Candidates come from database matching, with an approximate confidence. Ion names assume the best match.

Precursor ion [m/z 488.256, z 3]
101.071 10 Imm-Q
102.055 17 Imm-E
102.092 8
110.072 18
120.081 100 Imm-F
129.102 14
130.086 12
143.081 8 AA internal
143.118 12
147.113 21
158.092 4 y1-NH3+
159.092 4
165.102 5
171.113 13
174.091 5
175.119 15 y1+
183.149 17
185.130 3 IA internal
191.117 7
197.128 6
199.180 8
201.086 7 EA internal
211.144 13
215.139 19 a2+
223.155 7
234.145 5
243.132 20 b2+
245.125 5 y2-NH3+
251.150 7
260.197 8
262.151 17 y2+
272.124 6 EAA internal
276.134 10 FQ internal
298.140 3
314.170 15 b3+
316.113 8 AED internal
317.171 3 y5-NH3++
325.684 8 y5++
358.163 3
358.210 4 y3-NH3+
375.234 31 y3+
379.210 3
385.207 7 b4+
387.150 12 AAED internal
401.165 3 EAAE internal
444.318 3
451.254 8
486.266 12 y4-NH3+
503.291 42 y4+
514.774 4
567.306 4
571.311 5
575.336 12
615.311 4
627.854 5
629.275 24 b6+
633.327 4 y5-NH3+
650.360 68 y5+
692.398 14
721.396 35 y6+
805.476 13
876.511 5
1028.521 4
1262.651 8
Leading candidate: LEAAEDIAFQLSR [almost certain, 99%]
Mods: none | Formula: C64H103N17O22 | Calculated monoisotopic mass: 1461.7464 Da | Matched intensity: 64% | Measured neutral mass: 1461.746 Da

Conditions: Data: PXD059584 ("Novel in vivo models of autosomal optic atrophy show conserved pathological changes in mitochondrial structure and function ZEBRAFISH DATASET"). Source organism: Danio rerio. Conditions of this sample: material: larval heads. Protease used: trypsin. These spectra were measured on Q Exactive. The software merged each recognised isotope cluster into one peak at charge 1.